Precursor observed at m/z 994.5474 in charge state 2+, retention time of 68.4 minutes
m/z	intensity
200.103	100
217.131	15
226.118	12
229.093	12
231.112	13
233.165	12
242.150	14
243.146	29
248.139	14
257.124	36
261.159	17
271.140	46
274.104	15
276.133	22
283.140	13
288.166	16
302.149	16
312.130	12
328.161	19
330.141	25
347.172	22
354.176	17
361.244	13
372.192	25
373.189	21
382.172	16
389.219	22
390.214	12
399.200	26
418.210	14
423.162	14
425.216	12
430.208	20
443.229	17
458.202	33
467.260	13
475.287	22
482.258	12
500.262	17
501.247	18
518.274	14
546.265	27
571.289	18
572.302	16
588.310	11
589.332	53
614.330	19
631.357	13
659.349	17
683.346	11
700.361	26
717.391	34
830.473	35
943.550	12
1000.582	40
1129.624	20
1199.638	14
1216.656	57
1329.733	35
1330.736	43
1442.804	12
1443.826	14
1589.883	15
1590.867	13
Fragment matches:
* 361.244 = y3 +TIK
* 475.287 = y4 +N
* 589.332 = y5 +N
* 717.391 = y6 +Q
* 830.473 = y7 +L
* 943.550 = y8 +L
* 1000.582 = y9 +G
* 1129.624 = y10 +E
* 1216.656 = y11 +S
* 1329.733 = y12 +L
* 1442.804 = y13 +L
* 1589.883 = y14 +F
* 200.103 = b3 +AAG
* 271.140 = b4 +A
* 399.200 = b5 +Q
* 546.265 = b6 +F
* 659.349 = b7 +L
* 572.302 = y5-NH3
* 700.361 = y6-NH3
* 1199.638 = y11-NH3
* 382.172 = b5-NH3
* 243.146 = a4
* 518.274 = a6
* 631.357 = a7
* 229.093 = NN internal
* 233.165 = FL-CO internal
* 242.150 = LQ internal
* 248.139 = QF-CO internal
* 257.124 = GAQ internal
* 261.159 = FL internal
* 274.104 = SEG internal
* 276.133 = QF internal
* 312.130 = NNT-H2O internal
* 328.161 = AGAQ internal
* 330.141 = NNT internal
* 347.172 = AQF internal
* 389.219 = QFL internal
* 458.202 = QNNT internal
* 1330.736 = y12+i
Peptide call: AAGAQFLLSEGLLQNNTIK, probability 99%
Calculated mass: 1987.0738 Da
Precursor mass error: +3.2 ppm
Intensity explained: 73%
Cleavages seen: 14 of 18
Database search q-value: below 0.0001
Order not fixed by the main ion series: A1-G3, T17-K19

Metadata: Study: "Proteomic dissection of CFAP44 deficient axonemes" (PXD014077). The sample analysed here came from Leishmania mexicana MHOM/GT/2001/U1103. Sample details: strain: MHOM/GT/2001/U1103 Cas9 T7; material: flagellar skeletons (axonemes) of promastigotes; genotype: parental (Cas9 T7); extract: detergent- and salt-insoluble flagellar skeleton fraction. Proteins were cut into peptides with trypsin. Instrument used: Q Exactive. Fragmentation used: HCD.